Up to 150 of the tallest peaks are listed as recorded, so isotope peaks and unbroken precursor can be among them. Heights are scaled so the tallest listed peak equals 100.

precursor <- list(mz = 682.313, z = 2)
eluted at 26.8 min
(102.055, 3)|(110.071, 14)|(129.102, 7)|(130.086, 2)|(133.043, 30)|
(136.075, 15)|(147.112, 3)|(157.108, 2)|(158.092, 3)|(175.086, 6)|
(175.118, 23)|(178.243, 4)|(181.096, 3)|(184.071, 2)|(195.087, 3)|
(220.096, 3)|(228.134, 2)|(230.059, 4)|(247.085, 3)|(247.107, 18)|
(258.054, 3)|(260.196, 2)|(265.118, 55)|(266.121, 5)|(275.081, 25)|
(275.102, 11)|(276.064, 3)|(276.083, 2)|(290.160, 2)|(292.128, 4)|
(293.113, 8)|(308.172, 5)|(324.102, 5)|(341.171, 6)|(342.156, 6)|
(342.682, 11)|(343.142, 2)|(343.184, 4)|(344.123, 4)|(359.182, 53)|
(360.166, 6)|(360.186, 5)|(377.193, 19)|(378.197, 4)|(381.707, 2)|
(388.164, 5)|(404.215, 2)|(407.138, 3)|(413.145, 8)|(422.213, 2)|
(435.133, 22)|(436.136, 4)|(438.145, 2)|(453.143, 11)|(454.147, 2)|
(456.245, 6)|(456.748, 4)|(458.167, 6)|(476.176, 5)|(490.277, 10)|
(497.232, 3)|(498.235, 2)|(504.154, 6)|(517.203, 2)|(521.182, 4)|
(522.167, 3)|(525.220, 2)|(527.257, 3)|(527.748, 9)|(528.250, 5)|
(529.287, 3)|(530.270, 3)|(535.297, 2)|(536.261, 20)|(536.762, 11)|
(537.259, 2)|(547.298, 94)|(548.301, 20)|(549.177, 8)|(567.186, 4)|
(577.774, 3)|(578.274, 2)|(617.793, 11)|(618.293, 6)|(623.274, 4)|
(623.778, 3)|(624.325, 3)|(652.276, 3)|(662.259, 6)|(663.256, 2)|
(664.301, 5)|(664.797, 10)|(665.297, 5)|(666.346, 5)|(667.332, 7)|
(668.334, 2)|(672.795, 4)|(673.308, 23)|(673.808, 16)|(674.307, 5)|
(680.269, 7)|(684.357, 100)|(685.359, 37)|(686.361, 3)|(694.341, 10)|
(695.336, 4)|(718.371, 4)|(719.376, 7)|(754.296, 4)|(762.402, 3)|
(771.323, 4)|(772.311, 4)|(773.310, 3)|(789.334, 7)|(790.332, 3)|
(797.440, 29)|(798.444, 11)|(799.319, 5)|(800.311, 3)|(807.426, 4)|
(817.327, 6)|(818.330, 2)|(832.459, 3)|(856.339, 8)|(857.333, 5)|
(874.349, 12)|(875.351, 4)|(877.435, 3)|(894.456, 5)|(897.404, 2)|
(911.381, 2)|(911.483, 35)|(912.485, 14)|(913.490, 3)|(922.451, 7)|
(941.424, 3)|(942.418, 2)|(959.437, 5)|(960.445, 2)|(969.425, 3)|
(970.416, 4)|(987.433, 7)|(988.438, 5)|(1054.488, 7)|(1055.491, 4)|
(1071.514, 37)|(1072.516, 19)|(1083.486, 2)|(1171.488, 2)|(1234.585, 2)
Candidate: EYC[Carbamidomethyl]NLHGLW[Oxidation]R
Confidence: 0.90
PTMs: carbamidomethylation on C3 and oxidation on W9; Calculated monoisotopic mass: 1362.6139 Da; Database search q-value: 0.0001; Precursor neutral mass: 1362.611 Da; Residues whose order the peaks leave open: none
Fragment ions:
y1+ 175.118
y2+ 377.193
y3+ 490.277
y4+ 547.298
y5+ 684.357
y5++ 342.682
y6+ 797.440
y7+ 911.483
y7++ 456.245
y8+ 1071.514
y8++ 536.261
y9+ 1234.585
y9++ 617.793
b2+ 293.113
b3+ 453.143
b4+ 567.186
b5+ 680.269
b6+ 817.327
b7+ 874.349
b8+ 987.433
y1-H2O+ 157.108
y1-NH3+ 158.092
y2-H2O+ 359.182
y2-NH3+ 360.166
y4-H2O+ 529.287
y4-NH3+ 530.270
y5-NH3+ 667.332
y7-NH3+ 894.456
y8-NH3+ 1054.488
y8-NH3++ 527.748
b2-H2O+ 275.102
b3-H2O+ 435.133
b4-H2O+ 549.177
b5-H2O+ 662.259
b6-H2O+ 799.319
b7-H2O+ 856.339
b8-H2O+ 969.425
b8-NH3+ 970.416
b9-H2O+ 1171.488
a1+ 102.055
a2+ 265.118
a5+ 652.276
a6+ 789.334
a8+ 959.437
p-H2O++ 673.308
HG internal 195.087
NL internal 228.134
C[Carbamidomethyl]N-CO internal 247.085
C[Carbamidomethyl]N internal 275.081
LHG internal 308.172
YC[Carbamidomethyl] internal 324.102
C[Carbamidomethyl]NL internal 388.164
NLHG internal 422.213
YC[Carbamidomethyl]N internal 438.145
C[Carbamidomethyl]NLH internal 525.220
H immonium 110.071
C(cam) immonium 133.043
Y immonium 136.075
a2+ isotope 266.121
C[Carbamidomethyl]N internal isotope 276.083
y5++ isotope 343.184
y2-H2O+ isotope 360.186
y2+ isotope 378.197
b3-H2O+ isotope 436.136
b3+ isotope 454.147
y7++ isotope 456.748
y8-NH3++ isotope 528.250
y8++ isotope 536.762
y8++ 2nd isotope 537.259
y4+ isotope 548.301
y9++ isotope 618.293
y5-NH3+ isotope 668.334
p-H2O++ isotope 673.808
p-H2O++ 2nd isotope 674.307
y5+ isotope 685.359
y5+ 2nd isotope 686.361
a6+ isotope 790.332
y6+ isotope 798.444
b6+ isotope 818.330
b7+ isotope 875.351
y7+ isotope 912.485
y7+ 2nd isotope 913.490
a8+ isotope 960.445
b8+ isotope 988.438
y8-NH3+ isotope 1055.491
y8+ isotope 1072.516

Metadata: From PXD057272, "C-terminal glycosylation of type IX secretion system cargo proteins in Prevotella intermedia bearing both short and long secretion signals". Material from Prevotella intermedia ATCC 25611 = DSM 20706 was analysed. The study characterises C-terminal glycosylation and signal cleavage of type IX secretion system cargo proteins in Prevotella intermedia, which carry short or long C-terminal signal domains. Membrane and outer membrane vesicle fractions were partially deglycosylated, separated by SDS-PAGE into gel segments and analysed by LC-MS/MS; culture fluid proteins below 10 kDa were analysed to locate cleavage sites. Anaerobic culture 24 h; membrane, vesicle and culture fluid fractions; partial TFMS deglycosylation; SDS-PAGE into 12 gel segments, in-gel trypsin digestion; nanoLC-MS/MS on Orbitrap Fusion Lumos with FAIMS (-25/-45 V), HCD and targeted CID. Sample conditions: strain: ATCC 25611; medium: brain-heart infusion and tryptic soy broth with hemin, vitamin K and cysteine; time: 24 h growth. The proteins underwent trypsin digestion. What were the spectra measured on? Orbitrap Fusion Lumos.